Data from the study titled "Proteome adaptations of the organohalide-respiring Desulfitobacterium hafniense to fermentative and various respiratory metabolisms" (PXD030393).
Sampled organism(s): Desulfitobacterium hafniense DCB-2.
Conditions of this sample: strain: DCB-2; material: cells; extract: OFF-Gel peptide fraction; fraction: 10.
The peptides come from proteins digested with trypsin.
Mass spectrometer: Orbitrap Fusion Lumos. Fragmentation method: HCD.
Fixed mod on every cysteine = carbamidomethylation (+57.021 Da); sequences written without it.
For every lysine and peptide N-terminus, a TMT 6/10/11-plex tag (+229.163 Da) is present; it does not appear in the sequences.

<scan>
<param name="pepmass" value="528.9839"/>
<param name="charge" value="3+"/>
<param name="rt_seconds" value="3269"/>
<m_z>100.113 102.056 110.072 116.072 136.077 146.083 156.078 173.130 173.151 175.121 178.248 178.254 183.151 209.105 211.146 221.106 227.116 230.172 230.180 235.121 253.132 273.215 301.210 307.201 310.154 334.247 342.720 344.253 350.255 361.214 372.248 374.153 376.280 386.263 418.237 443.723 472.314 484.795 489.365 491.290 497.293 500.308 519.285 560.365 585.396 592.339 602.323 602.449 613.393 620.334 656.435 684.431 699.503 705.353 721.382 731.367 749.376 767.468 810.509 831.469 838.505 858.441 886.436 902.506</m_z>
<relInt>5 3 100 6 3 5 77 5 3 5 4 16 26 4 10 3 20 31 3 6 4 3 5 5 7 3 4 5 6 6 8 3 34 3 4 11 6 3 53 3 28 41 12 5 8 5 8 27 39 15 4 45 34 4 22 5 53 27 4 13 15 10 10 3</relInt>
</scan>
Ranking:
1) MGTTEHPLLK (confidence 99%)
PTMs: only the fixed ones
Matched intensity: 52%
Backbone bonds with an ion: 9 of 9
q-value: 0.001
Fragment assignments: 102.056 (Imm-E), 110.072 (Imm-H), 183.151 (internal PL-CO), 211.146 (internal PL), 230.172 (cleaved tag), 235.121 (internal HP), 350.255 (y4^2+), 361.214 (b1), 376.280 (y1), 418.237 (b2), 443.723 (b6^2+), 489.365 (y2), 491.290 (a3), 519.285 (b3), 592.339 (a4), 602.323 (b4-H2O), 602.449 (y3), 620.334 (b4), 699.503 (y4), 721.382 (a5), 731.367 (b5-H2O), 749.376 (b5), 858.441 (a6), 886.436 (b6)